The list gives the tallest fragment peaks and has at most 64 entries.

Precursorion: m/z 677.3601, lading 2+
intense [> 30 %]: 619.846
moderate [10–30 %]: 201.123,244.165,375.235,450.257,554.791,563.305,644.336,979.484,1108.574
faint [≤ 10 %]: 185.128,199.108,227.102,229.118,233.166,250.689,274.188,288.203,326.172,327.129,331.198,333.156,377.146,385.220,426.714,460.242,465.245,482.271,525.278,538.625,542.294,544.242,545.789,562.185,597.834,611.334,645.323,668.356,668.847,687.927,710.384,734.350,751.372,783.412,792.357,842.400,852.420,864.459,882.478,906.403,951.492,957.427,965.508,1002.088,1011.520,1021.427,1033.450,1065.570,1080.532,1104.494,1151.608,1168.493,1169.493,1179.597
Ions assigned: y2 +VR = 274.188 | y3 +T = 375.235 | y6 +PGD = 644.336 | y8^2+ +VR = 450.257 | y10^2+ +PE = 563.305 | y11^2+ +I = 619.846 | b2 +DI = 229.118 | b3 +P = 326.172 | b6 +EVR = 710.384 | b8 +PG = 864.459 | b9 +D = 979.484 | b10 +T = 1080.532 | b11 +V = 1179.597 | y7-NH3 = 783.412 | y8-NH3 = 882.478 | y9-NH3 = 1011.520 | y10-NH3 = 1108.574 | y10-NH3^2+ = 554.791 | y11-NH3^2+ = 611.334 | a2 = 201.123 | a9 = 951.492 | a11 = 1151.608 | precursor-H2O^2+ = 668.356 | precursor-NH3^2+ = 668.847 | int(PE-CO) = 199.108 | int(PE) = 227.102 | int(EVR) = 385.220 | int(PEVR) = 482.271
Candidate sequences:
1. DIPEVRPGDTVR [confident]
Mods: none | Theoretical neutral mass: 1352.7048 Da | Matched intensity: 73% | Bonds covered: 9 of 11 | Termini: one end was not made by the enzyme | Stretches of unproven order: V5-R6, P7-G8

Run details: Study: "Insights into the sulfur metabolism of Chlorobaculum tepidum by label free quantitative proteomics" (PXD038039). Material from Chlorobaculum tepidum TLS was analysed. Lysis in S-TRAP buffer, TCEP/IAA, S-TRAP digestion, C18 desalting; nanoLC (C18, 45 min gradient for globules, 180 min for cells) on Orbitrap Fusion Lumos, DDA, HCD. Sample details: material: whole cell lysate; time: 40 hours post incubation. Digest: trypsin. MS2 fragmentation method: HCD.